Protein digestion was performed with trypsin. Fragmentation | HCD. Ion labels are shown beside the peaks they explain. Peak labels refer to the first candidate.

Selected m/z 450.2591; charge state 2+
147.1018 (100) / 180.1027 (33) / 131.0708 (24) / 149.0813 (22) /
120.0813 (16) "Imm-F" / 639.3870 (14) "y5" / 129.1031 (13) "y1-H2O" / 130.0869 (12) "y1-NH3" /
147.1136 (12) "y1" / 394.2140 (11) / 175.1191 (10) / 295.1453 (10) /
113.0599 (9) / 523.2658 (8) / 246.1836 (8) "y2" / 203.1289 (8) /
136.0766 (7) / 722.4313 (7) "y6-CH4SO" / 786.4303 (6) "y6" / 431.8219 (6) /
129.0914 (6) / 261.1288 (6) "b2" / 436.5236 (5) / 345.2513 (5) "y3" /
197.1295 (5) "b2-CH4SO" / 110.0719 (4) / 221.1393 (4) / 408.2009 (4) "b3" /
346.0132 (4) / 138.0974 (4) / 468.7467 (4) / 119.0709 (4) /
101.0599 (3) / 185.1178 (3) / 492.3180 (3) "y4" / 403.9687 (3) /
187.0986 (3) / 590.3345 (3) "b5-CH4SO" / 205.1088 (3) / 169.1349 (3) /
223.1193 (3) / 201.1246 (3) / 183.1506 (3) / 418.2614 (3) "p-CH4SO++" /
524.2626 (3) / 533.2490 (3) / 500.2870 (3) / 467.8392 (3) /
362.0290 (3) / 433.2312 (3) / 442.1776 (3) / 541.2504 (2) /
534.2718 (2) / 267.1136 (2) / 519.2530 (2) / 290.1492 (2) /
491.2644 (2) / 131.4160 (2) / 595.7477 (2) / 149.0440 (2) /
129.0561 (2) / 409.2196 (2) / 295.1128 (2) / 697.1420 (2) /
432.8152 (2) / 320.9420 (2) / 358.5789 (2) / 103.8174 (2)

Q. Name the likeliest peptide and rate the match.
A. LM[Oxidation]FFVVK (0.99)